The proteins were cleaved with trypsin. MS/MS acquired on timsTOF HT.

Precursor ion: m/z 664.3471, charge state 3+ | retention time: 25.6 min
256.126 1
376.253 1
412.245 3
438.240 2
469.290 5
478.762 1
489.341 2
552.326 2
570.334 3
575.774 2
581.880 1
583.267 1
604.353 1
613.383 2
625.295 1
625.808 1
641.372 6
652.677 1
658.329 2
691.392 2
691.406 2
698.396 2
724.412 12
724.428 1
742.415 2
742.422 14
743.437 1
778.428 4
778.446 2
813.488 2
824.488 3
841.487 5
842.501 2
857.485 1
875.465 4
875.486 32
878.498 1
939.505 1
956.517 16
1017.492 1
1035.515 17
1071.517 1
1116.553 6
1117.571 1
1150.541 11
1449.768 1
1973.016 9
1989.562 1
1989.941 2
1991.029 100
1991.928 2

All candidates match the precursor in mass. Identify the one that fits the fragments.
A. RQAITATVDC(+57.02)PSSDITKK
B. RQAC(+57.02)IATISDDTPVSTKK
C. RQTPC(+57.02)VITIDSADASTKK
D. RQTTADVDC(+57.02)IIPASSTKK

A; RQAITATVDC(+57.02)PSSDITKK. Matched b and y ions: 17 for A, 4 for B, 3 for C and 1 for D.

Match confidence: very strong, 99%
Identified fragments: 376.253 is y3 | 489.341 is y4 | 691.392 is y6 | 778.428 is y7 | 875.486 is y8 | 438.240 is y8^2+ | 1035.515 is y9 | 1150.541 is y10 | 575.774 is y10^2+ | 469.290 is b4 | 570.334 is b5 | 641.372 is b6 | 742.422 is b7 | 841.487 is b8 | 956.517 is b9 | 478.762 is b9^2+ | 1116.553 is b10 | 857.485 is y8-H2O | 1017.492 is y9-H2O | 552.326 is b5-H2O | 724.412 is b7-H2O | 412.245 is b8-H2O^2+ | 939.505 is b9-NH3 | 1991.029 is precursor